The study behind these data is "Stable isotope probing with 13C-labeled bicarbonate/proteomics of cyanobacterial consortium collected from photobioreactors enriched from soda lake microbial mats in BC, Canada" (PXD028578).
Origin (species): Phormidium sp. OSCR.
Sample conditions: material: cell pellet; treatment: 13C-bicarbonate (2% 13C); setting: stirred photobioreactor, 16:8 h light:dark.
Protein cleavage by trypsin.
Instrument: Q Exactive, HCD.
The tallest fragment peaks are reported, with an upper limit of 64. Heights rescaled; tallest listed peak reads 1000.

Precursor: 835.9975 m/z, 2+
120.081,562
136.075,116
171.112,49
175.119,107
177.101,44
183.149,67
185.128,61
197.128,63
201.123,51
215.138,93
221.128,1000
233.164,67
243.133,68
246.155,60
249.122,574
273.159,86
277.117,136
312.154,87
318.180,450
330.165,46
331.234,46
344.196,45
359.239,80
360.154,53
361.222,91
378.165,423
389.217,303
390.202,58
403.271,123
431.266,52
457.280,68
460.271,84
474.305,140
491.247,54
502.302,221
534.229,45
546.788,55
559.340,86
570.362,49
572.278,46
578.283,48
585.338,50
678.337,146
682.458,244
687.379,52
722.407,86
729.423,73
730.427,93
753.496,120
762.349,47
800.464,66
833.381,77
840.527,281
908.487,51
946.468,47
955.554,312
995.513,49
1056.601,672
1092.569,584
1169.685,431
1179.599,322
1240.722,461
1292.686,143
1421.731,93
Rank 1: LGFIALTDSAPLIIAR, 99%
PTMs: none
Formula: C78H131N19O21
Calculated mass: 1669.9767 Da
Error: +2.2 ppm
Bonds covered: 12 of 15
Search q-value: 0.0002
Order not shown by the fragments: L1-G2, P11-I13
Peak identities:
120.081,562 <immonium F>
136.075,116 <?>
171.112,49 <b2>
175.119,107 <y1>
177.101,44 <?>
183.149,67 <?>
185.128,61 <?>
197.128,63 <?>
201.123,51 <?>
215.138,93 <?>
221.128,1000 <?>
233.164,67 <?>
243.133,68 <?>
246.155,60 <y2>
249.122,574 <?>
273.159,86 <?>
277.117,136 <?>
312.154,87 <internal-LTD-H2O>
318.180,450 <b3>
330.165,46 <internal-LTD>
331.234,46 <?>
344.196,45 <?>
359.239,80 <y3>
360.154,53 <?>
361.222,91 <?>
378.165,423 <?>
389.217,303 <internal-GFIA>
390.202,58 <?>
403.271,123 <a4>
431.266,52 <b4>
457.280,68 <?>
460.271,84 <?>
474.305,140 <a5>
491.247,54 <?>
502.302,221 <b5>
534.229,45 <?>
546.788,55 <?>
559.340,86 <?>
570.362,49 <?>
572.278,46 <?>
578.283,48 <?>
585.338,50 <?>
678.337,146 <?>
682.458,244 <y6>
687.379,52 <?>
722.407,86 <?>
729.423,73 <?>
730.427,93 <?>
753.496,120 <y7>
762.349,47 <?>
800.464,66 <?>
833.381,77 <?>
840.527,281 <y8>
908.487,51 <?>
946.468,47 <?>
955.554,312 <y9>
995.513,49 <?>
1056.601,672 <y10>
1092.569,584 <?>
1169.685,431 <y11>
1179.599,322 <?>
1240.722,461 <y12>
1292.686,143 <?>
1421.731,93 <?>
Likely interfering peptide: TFELSPSWYVEALK, 2+, precursor 835.43. Ions: b2 249.122, y3 331.234, b3 378.165, b4 491.247, y5 559.340, b5 578.283, y6 722.407, y7 908.487, y8 995.513, y9 1092.569, y10 1179.599, y11 1292.686, y12 1421.731